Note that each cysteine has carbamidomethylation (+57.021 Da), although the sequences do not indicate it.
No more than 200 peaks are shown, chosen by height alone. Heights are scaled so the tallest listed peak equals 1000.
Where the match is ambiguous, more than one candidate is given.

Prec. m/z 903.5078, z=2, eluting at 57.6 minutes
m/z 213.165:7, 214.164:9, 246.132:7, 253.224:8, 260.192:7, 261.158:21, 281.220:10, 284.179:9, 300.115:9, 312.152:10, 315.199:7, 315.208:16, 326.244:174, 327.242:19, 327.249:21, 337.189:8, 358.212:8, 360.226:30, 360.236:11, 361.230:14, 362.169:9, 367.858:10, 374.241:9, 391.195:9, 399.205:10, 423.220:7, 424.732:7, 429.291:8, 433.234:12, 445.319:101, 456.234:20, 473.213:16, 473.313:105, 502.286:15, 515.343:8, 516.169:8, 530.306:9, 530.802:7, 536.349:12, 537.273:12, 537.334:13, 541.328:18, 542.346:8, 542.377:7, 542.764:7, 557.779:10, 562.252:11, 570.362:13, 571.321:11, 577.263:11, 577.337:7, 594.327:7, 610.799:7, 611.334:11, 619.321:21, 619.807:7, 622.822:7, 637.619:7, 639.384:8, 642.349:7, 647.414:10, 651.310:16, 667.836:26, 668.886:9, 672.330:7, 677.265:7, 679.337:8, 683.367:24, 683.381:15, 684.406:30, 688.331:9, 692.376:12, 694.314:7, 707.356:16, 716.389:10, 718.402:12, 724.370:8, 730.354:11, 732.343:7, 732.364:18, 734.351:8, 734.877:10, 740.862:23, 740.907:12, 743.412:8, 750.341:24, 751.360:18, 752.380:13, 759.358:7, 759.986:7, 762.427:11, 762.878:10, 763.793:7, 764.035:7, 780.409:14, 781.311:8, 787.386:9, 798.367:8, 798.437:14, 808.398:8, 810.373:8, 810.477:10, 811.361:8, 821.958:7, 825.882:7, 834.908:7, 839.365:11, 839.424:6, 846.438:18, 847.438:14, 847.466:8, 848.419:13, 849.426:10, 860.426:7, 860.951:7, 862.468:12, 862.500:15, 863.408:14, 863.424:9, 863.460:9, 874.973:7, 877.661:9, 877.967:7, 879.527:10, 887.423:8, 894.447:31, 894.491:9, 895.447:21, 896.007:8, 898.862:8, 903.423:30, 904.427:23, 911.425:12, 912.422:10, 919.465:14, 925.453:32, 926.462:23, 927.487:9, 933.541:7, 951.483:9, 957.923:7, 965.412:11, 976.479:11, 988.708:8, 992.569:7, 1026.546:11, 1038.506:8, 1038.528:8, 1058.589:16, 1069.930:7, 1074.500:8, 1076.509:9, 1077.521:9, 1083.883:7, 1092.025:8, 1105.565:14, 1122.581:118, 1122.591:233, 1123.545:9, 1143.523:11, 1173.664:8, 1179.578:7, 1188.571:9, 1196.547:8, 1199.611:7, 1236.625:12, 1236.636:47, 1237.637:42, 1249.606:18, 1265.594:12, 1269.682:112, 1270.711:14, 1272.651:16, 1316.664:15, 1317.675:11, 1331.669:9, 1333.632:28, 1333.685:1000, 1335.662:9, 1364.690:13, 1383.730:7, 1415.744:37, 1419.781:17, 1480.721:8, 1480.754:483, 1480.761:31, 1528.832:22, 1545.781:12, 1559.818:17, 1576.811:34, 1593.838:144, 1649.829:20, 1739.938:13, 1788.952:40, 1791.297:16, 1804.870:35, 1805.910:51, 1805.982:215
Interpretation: IVLFPNPVENM[+15.9949]LYIK, probability 99%
Mods: oxidation on M11
Chemical formula: C86H136N18O22S
Monoisotopic mass: 1804.9797 Da
Bond coverage: 8 of 14
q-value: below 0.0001
Neutral mass: 1805.001 Da
Stretches of unproven order: I1-V2, P7-N10, Y13-K15
Fragment matches: y(4)+ = 536.349, y(5)+ = 683.381, y(9)+ = 1122.591, y(10)+ = 1236.625, y(11)+ = 1333.685, y(12)+ = 1480.754, y(13)+ = 1593.838, b(3)+ = 326.244, b(4)+ = 473.313, b(5)+ = 570.362, b(6)+ = 684.406, b(12)+ = 1383.730, y(7)-CH4SO+ = 862.468, y(9)-CH4SO+ = 1058.589, y(9)-NH3+ = 1105.565, y(11)-CH4SO+ = 1269.682, y(11)-NH3+ = 1316.664, y(12)-NH3++ = 732.364, y(13)-NH3+ = 1576.811, a(4)+ = 445.319, prec-H2O++ = 894.491, prec+ = 1805.982, int LF = 261.158, int LFP = 358.212, int VLF = 360.226, int M[+15.9949]LYI = 537.273, int PNPVEN = 651.310, b(3)+ M+1 = 327.249, int VLF M+1 = 361.230, y(11)-NH3+ M+1 = 1317.675

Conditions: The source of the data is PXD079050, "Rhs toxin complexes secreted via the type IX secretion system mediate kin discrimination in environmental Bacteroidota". Species: Chryseobacterium nematophagum. Cleaved with trypsin. Analysis was carried out on timsTOF HT.